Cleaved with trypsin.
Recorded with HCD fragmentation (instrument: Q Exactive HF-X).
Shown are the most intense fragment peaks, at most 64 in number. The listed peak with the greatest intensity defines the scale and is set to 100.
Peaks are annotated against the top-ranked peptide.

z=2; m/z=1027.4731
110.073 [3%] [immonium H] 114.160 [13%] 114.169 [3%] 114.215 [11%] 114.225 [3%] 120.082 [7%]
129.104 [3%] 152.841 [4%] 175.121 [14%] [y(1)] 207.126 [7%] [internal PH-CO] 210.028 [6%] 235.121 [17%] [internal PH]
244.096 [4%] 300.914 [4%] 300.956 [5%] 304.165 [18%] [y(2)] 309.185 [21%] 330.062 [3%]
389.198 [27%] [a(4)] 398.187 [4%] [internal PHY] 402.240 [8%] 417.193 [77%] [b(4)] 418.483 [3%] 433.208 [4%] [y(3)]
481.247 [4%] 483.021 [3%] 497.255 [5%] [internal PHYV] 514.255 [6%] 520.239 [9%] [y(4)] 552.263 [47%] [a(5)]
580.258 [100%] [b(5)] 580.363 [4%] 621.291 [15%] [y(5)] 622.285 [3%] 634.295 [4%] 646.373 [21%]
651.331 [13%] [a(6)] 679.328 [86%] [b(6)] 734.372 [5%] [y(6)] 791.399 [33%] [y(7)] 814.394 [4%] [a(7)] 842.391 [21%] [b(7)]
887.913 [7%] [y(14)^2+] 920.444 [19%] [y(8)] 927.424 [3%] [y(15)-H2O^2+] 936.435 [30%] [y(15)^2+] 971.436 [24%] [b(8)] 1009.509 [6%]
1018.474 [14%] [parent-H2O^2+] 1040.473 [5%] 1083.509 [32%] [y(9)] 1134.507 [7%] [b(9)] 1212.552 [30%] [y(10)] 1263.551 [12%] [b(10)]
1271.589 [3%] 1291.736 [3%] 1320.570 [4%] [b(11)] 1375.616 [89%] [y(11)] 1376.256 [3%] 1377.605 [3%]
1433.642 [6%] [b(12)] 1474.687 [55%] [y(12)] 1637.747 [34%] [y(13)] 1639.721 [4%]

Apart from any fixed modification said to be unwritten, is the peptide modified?
Reportable modification: yes; cyclisation to pyroglutamate on the N-terminus.

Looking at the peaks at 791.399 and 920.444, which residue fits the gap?
The two peaks differ by 129.045; this matches glutamate (E), residue mass 129.043.

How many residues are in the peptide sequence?
It contains 17 residues.

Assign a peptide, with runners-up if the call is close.
(-17.03)-QAPHYVYEYEGLTSEER 99%

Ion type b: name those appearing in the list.
b4, b5, b6, b7, b8, b9, b10, b11 and b12.